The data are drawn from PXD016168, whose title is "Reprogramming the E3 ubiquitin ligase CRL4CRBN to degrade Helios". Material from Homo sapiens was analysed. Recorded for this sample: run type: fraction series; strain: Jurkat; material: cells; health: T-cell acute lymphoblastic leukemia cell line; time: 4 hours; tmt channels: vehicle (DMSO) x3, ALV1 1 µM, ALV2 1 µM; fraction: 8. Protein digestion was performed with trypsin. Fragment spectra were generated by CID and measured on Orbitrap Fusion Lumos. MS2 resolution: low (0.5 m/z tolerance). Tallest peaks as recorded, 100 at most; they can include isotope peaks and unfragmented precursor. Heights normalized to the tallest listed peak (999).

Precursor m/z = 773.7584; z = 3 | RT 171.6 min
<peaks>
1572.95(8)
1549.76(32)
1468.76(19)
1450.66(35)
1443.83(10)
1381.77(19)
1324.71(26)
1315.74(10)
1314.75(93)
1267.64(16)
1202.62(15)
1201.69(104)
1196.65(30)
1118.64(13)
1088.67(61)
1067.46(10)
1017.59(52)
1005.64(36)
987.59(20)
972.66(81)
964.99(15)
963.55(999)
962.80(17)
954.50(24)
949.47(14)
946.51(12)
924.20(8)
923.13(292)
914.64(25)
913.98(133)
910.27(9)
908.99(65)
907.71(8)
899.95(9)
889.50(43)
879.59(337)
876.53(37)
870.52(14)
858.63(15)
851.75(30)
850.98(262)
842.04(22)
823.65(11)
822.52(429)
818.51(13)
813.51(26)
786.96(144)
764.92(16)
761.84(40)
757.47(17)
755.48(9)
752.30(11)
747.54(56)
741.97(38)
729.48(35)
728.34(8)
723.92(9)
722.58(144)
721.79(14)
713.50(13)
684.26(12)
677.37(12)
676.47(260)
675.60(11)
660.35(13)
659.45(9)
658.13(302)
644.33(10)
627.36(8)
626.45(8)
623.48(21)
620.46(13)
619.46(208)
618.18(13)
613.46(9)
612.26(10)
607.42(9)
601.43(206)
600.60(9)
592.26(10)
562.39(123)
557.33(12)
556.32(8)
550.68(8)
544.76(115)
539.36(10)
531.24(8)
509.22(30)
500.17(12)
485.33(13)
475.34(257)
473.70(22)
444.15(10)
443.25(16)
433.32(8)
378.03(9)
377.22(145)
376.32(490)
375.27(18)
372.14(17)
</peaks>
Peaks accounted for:
376.32	y1
475.34	y2
544.76	b10^2
562.39	y3
601.43	b11^2 or y4-18
619.46	y4
620.46	y4 13C
658.13	b12^2
676.47	y5
677.37	y5 13C
722.58	b13^2
729.48	y6-18
747.54	y6
786.96	b14^2
813.51	b15-18^2
822.52	b15^2
842.04	b16-18^2
850.98	b16^2
876.53	y7
879.59	b17^2
889.50	b7
913.98	b18-18^2
923.13	b18^2
987.59	y8-18
1005.64	y8
1017.59	b9
1088.67	b10
1201.69	b11
1202.62	b11 13C
1314.75	b12
1315.74	b12 13C
Rank 1: [+229.1629]-FPGEGTAGAALLEEAGGSVK[+229.1629]
Assignment confidence: near certain
PTMs: a TMT 6/10/11-plex tag on the N-terminus and a TMT 6/10/11-plex tag on K20
Elemental formula: C97[13C]8H169N23[15N]2O33
Theoretical neutral mass: 2318.2524 Da
Error: +0.4 ppm
Bond coverage: 12 of 19
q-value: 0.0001
Taxon: Homo sapiens
Precursor neutral mass: 2318.253 Da